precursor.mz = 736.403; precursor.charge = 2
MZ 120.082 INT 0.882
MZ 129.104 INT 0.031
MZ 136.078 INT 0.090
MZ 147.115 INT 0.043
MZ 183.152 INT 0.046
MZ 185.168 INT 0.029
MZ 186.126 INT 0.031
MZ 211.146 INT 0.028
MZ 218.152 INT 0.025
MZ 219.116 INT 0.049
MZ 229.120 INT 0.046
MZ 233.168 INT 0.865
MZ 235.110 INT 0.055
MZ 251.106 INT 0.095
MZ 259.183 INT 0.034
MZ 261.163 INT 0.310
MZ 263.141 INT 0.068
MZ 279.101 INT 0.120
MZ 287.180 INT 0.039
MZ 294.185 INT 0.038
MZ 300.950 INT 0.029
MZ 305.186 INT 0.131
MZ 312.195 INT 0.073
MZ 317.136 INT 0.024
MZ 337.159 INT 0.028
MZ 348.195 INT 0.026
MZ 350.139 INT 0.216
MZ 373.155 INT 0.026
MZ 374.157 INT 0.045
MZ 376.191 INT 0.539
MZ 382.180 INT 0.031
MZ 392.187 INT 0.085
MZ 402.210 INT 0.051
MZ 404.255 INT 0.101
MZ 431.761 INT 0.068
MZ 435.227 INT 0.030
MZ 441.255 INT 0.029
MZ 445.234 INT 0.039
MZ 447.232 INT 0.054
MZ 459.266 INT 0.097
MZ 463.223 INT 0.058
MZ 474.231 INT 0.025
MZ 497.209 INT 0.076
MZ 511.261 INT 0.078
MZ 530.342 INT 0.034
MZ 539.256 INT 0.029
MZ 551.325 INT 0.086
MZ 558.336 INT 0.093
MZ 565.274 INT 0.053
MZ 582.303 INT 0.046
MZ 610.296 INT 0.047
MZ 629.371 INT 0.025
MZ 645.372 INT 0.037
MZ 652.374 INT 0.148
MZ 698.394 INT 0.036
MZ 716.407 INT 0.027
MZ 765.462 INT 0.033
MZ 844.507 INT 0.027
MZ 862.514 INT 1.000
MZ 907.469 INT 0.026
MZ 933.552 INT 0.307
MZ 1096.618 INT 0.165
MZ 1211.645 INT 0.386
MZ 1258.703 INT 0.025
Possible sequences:
#1 FLDYAPITFVSAK (99%)
Formula: C72H106N14O19; Theoretical neutral mass: 1470.7759 Da; Cleavages seen: 11 of 12; Residues whose order the peaks leave open: F1-L2
Assigned peaks: [(120.082, "imm F"), (129.104, "y1-H2O"), (136.078, "imm Y"), (147.115, "y1"), (183.152, "internal-PI-CO"), (211.146, "internal-PI"), (218.152, "y2"), (229.120, "internal-LD"), (233.168, "a2"), (235.110, "internal-YA"), (251.106, "internal-DY-CO"), (261.163, "b2"), (279.101, "internal-DY"), (294.185, "internal-PIT-H2O"), (305.186, "y3"), (312.195, "internal-PIT"), (348.195, "a3"), (350.139, "internal-DYA"), (376.191, "b3"), (392.187, "internal-LDY"), (404.255, "y4"), (431.761, "y8++"), (435.227, "internal-TFVS"), (459.266, "internal-PITF"), (463.223, "internal-LDYA"), (511.261, "a4"), (539.256, "b4"), (551.325, "y5"), (558.336, "internal-PITFV"), (582.303, "a5"), (610.296, "b5"), (645.372, "internal-PITFVS"), (652.374, "y6"), (765.462, "y7"), (844.507, "y8-H2O"), (862.514, "y8"), (933.552, "y9"), (1096.618, "y10"), (1211.645, "y11")]

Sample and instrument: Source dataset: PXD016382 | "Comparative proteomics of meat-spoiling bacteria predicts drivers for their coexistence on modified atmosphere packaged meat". Recorded for this sample: material: bacterial cells; medium: meat simulation medium; time: exponential growth phase. The protein sample was treated with trypsin for digestion. Instrument: Q Exactive HF-X (fragmentation by HCD).